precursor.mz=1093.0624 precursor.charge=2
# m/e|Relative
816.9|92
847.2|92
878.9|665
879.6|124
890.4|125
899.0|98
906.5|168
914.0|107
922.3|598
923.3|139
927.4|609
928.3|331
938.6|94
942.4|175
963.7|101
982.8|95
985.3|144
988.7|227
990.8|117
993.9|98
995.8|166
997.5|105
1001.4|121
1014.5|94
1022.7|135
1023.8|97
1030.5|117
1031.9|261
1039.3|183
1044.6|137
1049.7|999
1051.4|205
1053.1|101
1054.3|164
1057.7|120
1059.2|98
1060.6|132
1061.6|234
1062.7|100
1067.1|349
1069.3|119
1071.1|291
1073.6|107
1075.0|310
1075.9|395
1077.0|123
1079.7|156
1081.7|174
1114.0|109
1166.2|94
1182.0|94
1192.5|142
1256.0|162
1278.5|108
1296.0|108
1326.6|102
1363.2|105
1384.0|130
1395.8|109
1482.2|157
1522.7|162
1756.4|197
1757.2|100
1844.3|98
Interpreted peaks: y9 = 995.8; y17 2+ = 878.9; y18 2+ +S = 922.3; y21 2+ +ATV = 1057.7
Proposed sequence: AATVSPGM[Oxidation]AAM[Oxidation]VATGAAFLFLR
Estimated probability: 60%
Alternatives: other (40%)

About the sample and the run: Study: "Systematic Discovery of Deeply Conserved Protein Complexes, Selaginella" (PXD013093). The sample is from Selaginella moellendorffii. The sample: run type: fraction series; material: green tissue; extract: native protein extract, size exclusion chromatography; fraction: SEC fraction 06. Proteins were proteolysed with trypsin. Recorded on Orbitrap Fusion Lumos. Fragment masses are of low resolution, good to about 0.5 m/z.